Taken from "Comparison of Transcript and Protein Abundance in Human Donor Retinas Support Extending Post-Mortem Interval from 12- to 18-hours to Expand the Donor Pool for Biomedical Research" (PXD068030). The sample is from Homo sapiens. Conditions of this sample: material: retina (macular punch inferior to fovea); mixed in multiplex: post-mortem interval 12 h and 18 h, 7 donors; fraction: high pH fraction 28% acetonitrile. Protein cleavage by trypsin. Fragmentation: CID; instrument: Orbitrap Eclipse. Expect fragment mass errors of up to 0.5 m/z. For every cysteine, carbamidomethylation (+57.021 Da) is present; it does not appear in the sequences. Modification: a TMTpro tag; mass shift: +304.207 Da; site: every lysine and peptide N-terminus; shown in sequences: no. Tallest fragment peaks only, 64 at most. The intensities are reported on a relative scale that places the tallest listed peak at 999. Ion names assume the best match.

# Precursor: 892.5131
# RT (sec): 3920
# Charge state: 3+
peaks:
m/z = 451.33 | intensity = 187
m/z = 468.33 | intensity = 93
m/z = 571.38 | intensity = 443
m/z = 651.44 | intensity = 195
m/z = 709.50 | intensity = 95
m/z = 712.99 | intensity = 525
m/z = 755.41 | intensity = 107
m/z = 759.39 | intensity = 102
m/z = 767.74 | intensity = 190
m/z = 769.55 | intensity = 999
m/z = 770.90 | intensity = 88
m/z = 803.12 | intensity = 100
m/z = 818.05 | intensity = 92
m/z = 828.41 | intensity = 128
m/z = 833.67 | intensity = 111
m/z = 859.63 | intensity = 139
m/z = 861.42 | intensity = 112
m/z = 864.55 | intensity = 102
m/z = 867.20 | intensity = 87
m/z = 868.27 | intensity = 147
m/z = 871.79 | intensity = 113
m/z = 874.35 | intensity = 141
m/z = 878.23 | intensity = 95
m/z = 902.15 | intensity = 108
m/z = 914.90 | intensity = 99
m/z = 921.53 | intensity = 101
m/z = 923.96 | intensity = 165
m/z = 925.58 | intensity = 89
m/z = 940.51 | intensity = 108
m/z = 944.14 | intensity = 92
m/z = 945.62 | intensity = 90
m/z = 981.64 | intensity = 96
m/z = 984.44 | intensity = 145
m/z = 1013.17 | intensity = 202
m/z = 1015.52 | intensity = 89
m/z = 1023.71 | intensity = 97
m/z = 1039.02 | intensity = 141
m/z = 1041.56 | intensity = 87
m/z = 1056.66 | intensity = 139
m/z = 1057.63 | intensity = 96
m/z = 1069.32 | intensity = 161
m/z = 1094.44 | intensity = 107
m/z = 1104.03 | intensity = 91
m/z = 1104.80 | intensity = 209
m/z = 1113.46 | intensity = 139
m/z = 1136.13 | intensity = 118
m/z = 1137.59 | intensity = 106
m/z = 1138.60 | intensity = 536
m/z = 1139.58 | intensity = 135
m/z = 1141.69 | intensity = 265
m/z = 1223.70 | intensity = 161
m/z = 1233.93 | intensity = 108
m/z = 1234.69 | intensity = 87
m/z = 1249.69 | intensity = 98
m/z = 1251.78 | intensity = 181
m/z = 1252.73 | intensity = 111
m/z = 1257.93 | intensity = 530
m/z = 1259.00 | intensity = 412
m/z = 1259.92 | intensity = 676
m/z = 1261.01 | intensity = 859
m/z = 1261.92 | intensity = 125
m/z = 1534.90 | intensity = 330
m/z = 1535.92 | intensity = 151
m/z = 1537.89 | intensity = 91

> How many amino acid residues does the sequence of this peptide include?
Peptide length = 16 residues.

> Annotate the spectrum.
ion	m/z
y(1) +K	451.33
y(3) +SL	651.44
y(5) +CE	940.51
y(6) +T	1041.56
y(7) +P	1138.60
y(8) +L	1251.78
y(11) +PGE	1534.90
y(14)(2+) +GLK	1069.32
y(15)(2+) +A	1104.80
b(1) +Y	468.33
b(4) +AGL	709.50
b(5) +K	1141.69
b(5)(2+)	571.38
b(8)(2+) +PGE	712.99
b(9) +L	1537.89
b(9)(2+)	769.55
b(10)(2+) +P	818.05
b(13)(2+) +TCE	1013.17
b(14)(2+) +S	1056.66
b(15)(2+) +L	1113.46
b(11)-H2O(2+)	859.63
y(7)+i	1139.58
y(8)+i	1252.73
y(11)+i	1535.92

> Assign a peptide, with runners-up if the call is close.
YAGLKPGELPTCESLK
Posterior probability: 99%

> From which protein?
Phosphoglycerate mutase 2 (PGAM2, P15259), residues 142 to 157.

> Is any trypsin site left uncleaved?
None were missed.

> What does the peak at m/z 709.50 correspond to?
The annotation at m/z 709.50 is b(4), which stands for the first 4 residues (YAGL), charge 1+.

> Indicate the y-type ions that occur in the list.
y1, y3, y5, y6, y7, y8, y11, y14 and y15.